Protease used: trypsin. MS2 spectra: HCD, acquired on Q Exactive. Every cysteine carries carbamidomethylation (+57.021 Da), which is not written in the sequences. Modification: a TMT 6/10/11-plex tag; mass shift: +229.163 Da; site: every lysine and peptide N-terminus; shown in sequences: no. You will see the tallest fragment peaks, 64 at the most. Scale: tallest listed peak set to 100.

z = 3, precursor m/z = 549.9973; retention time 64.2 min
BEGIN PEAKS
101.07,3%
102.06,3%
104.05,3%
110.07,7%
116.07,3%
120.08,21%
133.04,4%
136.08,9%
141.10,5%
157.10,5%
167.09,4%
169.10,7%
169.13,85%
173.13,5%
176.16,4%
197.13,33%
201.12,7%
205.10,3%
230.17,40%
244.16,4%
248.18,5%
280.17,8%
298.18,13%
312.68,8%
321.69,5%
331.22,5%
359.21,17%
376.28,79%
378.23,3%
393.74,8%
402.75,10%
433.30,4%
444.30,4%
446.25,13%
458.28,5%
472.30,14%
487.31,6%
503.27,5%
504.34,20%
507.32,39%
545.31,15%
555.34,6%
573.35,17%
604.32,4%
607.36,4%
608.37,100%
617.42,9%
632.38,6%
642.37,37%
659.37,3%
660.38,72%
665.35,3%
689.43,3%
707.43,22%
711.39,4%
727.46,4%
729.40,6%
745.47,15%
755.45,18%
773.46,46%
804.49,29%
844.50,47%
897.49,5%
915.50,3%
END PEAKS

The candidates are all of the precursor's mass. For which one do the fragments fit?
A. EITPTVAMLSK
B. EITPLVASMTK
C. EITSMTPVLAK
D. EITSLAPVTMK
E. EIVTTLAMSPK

Candidate D. Matched b and y ions stand at 5 for A, 5 for B, 5 for C, 12 for D and 4 for E.

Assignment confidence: confident
Peak annotations:
608.37	y3
169.13	internal-PV-CO
376.28	y1
660.38	b4
844.50	b6
773.46	b5
230.17	intact tag
507.32	y2
642.37	b4-H2O
197.13	internal-PV
804.49	y5
707.43	y4
755.45	b5-H2O
573.35	b3
359.21	b1
745.47	a5
472.30	b2
298.18	internal-PVT
402.75	y5^2
393.74	y5-H2O^2
280.17	internal-PVT-H2O
169.10	internal-AP
201.12	internal-SL
555.34	b3-H2O
632.38	a4
173.13	internal-SL-CO
141.10	internal-AP-CO
331.22	a1
444.30	a2
689.43	y4-H2O
102.06	Imm-E
104.05	Imm-M